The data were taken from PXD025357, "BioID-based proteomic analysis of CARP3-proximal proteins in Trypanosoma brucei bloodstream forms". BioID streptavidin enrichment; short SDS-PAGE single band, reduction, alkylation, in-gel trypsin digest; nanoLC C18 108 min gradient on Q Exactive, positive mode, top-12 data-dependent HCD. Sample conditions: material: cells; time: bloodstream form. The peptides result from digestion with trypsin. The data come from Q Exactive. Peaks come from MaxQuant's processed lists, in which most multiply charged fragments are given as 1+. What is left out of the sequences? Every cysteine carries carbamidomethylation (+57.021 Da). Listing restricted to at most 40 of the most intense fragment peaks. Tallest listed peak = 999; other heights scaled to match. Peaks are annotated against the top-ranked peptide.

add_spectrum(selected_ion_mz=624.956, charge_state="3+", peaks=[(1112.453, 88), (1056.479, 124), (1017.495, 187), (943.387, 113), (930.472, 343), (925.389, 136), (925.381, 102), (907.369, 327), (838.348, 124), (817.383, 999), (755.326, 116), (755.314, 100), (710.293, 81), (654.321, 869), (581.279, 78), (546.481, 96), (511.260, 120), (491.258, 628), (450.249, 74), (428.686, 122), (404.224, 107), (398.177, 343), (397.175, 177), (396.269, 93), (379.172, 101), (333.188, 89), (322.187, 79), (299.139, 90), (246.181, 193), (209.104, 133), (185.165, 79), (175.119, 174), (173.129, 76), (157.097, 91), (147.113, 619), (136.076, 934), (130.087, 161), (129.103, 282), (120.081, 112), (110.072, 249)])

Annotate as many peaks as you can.
817.383 y7 | 136.076 imm Y | 654.321 y6 | 491.258 y5 | 930.472 y8 | 110.072 imm H | 1017.495 y9 | 175.119 y1 | 209.104 b2 | 1056.479 b10 | 838.348 b8-H2O | 428.686 b8^2 | 943.387 b9 | 404.224 y4 | 925.381 b9-H2O | 755.314 b7 | 333.188 y3 | 322.187 b3

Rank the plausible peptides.
- HAIGM(+15.99)DNTSLYYSAGTR (prob. 0.99)

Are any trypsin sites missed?
No missed cleavages.

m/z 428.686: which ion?
m/z 428.686 is assigned as b8^2, that is, the first 8 residues (HAIGMDNT), charge 2+.

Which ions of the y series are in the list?
y1, y3, y4, y5, y6, y7, y8 and y9.

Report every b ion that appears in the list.
b2, b3, b7, b8, b9 and b10.